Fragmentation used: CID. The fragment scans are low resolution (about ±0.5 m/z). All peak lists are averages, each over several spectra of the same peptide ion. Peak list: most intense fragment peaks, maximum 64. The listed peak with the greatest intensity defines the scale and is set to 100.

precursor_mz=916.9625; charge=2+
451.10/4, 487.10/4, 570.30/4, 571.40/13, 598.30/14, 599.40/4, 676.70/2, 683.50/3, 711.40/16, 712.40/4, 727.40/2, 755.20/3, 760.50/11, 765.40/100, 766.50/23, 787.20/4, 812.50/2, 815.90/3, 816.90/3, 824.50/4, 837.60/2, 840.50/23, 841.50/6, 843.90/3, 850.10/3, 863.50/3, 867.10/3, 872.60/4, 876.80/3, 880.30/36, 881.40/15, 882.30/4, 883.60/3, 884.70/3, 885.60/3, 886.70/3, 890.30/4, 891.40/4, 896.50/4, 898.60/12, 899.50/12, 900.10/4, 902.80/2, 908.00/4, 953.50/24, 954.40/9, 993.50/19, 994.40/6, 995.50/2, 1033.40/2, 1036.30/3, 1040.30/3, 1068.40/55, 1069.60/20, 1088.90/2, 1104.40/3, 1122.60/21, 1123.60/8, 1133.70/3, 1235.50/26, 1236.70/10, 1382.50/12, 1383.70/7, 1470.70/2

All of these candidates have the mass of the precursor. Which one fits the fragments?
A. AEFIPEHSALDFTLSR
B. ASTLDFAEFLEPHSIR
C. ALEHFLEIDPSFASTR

Candidate C.

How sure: 99%
Annotated peaks:
ion	m/z
b4	451.10
a5	570.30
b5	598.30
b5 M+1	599.40
b6	711.40
b6 M+1	712.40
y13^2	760.50
y7	765.40
y7 M+1	766.50
a7	812.50
b7	840.50
b7 M+1	841.50
y8	880.30
y8 M+1	881.40
parent-H2O^2	908.00
b8	953.50
b8 M+1	954.40
y9	993.50
y9 M+1	994.40
b9	1068.40
b9 M+1	1069.60
y10	1122.60
y10 M+1	1123.60
y11	1235.50
y11 M+1	1236.70
y12	1382.50
y12 M+1	1383.70
b13	1470.70